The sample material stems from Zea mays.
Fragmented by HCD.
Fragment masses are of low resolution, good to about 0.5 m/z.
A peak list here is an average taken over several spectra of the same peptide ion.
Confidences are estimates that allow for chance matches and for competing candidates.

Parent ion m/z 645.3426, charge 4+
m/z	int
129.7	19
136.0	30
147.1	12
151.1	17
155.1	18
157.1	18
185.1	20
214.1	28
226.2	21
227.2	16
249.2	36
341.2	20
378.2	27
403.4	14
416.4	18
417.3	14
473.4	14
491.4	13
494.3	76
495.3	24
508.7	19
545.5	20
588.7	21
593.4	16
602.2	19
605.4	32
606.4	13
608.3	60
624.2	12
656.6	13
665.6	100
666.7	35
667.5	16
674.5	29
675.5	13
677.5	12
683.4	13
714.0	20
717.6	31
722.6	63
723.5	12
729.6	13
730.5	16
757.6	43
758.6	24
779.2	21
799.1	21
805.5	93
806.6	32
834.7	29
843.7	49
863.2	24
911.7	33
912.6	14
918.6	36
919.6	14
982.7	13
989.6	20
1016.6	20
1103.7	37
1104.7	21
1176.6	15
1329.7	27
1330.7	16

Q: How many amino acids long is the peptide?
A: Residue count: 24.

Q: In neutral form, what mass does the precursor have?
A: With 1.00728 as the proton mass, (m/z − 1.00728) × 4 = 2577.341 Da.

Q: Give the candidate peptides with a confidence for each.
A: KVVIFGLPGAYTGVC[Carbamidomethyl]SQAHVPSYK (firm, 99%)

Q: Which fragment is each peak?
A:
m/z 494.3: y4
m/z 608.3: y17^3
m/z 757.6: b7
m/z 911.7: y17^2 or b9
m/z 717.6: y13^2
m/z 136.0: imm. Y
m/z 834.7: y15^2
m/z 758.6: b7 13C
m/z 863.2: y16^2
m/z 495.3: y4 13C
m/z 799.1: y14^2
m/z 1016.6: y9
m/z 714.0: y20^3
m/z 730.5: y6
m/z 593.4: y5
m/z 1176.6: y10
m/z 982.7: b10
m/z 729.6: a7
m/z 624.2: b12^2
m/z 147.1: y1

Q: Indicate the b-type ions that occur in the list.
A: b7, b10 and b12.